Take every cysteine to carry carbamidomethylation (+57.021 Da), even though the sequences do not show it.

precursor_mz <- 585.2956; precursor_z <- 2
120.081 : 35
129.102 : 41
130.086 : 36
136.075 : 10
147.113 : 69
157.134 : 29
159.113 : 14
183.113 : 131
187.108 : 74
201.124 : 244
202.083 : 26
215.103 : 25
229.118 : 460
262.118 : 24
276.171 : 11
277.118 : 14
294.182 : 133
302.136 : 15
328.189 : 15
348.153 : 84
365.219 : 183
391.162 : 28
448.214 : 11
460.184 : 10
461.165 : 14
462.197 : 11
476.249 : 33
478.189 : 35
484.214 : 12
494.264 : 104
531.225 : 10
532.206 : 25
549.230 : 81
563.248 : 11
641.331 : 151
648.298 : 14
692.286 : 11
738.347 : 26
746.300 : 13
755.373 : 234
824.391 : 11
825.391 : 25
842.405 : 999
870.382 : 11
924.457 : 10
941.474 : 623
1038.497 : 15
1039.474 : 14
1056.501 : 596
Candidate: LDVSNFEAFK, 99%
Modified residues: none
Theoretical neutral mass: 1168.5764 Da
Precursor mass error: +0.2 ppm
Intensity explained: 90%
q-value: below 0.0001
Neutral mass: 1168.577 Da
Assignments: imm. F 120.081; y1-18 129.102; y1-17 130.086; y1 147.113; int VS-28 159.113; int VS 187.108; a2 201.124; int SN 202.083; int DV 215.103; b2 229.118; int NF 262.118; y2-18 276.171; int FE 277.118; y2 294.182; int DVS 302.136; b3 328.189; int FEA 348.153; y3 365.219; int NFE 391.162; int NFEA 462.197; y4-18 476.249; y4 494.264; y5 641.331; y6-17 738.347; y6 755.373; y7-18 824.391; y7 842.405; y8 941.474; y9-18 1038.497; y9-17 1039.474; y9 1056.501

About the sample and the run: The study's record names Spodoptera frugiperda and Trichoplusia ni. Sample conditions: strain: High Five; material: cells; extract: tryptic peptides, high pH reversed-phase prefractionated; method: MaxQuant Andromeda peak list, HCD FTMS. The protein sample was treated with trypsin for digestion. The software merged each recognised isotope cluster into one peak at charge 1.